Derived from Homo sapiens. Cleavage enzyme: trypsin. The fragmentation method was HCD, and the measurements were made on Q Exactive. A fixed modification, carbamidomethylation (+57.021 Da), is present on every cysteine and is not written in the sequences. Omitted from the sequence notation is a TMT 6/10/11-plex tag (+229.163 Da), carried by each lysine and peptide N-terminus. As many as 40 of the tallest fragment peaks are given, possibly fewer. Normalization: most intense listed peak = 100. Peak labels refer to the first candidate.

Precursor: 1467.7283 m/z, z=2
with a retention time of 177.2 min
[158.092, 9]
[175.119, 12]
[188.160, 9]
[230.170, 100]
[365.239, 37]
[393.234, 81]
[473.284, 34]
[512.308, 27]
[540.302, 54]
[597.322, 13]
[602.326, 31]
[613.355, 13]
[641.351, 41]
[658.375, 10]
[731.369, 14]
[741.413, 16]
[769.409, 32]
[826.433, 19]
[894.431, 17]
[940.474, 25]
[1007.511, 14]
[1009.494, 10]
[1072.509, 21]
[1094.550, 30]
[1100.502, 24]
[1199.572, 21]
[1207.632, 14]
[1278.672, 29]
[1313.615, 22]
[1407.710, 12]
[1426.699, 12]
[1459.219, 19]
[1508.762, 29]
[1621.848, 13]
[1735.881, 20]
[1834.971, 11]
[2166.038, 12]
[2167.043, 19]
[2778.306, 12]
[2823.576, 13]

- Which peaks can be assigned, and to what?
  y1 at 175.12, y4 at 473.28, y5 at 602.33, y6 at 731.37, y7 at 894.43, y8 at 1007.51, y9 at 1094.55, y10 at 1207.63, y11 at 1278.67, y12 at 1407.71, y13 at 1508.76, y14 at 1621.85, y15 at 1735.88, y16 at 1834.97, y19 at 2166.04, b1 at 393.23, b2 at 540.30, b3 at 641.35, b4 at 769.41, b5 at 826.43, b6 at 940.47, b7 at 1100.50, b8 at 1199.57, b9 at 1313.62, b10 at 1426.70, y1-NH3 at 158.09, a1 at 365.24, a2 at 512.31, a3 at 613.36, a4 at 741.41, a7 at 1072.51, prec-NH3++ at 1459.22, whole tag at 230.17, y19 M+1 at 2167.04

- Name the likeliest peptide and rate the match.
  YFTQGNCVNLTEALSLYEEQLGR
Probability correct: 0.99
Lower-ranked matches: -

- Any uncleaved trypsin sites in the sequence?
  Missed sites: 0.

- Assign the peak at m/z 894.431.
  The peak at m/z 894.431 is y7: the last 7 residues (YEEQLGR), charge 1+.